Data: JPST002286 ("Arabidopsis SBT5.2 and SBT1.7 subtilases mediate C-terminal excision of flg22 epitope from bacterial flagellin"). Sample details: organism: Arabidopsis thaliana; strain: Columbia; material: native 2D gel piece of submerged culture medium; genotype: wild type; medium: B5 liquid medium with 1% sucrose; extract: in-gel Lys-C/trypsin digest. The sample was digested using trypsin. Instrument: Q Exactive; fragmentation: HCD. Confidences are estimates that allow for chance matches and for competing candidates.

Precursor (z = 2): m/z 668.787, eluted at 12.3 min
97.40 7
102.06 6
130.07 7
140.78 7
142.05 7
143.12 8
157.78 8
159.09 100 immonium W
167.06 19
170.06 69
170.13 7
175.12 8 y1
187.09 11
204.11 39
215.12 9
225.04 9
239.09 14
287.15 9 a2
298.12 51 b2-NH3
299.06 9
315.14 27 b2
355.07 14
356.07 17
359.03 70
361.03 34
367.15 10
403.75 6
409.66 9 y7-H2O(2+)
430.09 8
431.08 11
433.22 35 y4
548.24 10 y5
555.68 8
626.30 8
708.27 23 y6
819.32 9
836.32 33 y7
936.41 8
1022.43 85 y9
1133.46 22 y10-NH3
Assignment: WQSVQC[Carbamidomethyl]DGSNR
Certainty: near certain
Other candidates: none close
Modified residues: carbamidomethylation on C6
Formula: C53H81N19O20S
Calculated mass: 1335.5626 Da
Explained intensity: 48%
Bond coverage: 6 of 10
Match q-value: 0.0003
Measured neutral mass: 1335.559 Da
Order not shown by the fragments: W1-Q2, S3-V4, G8-N10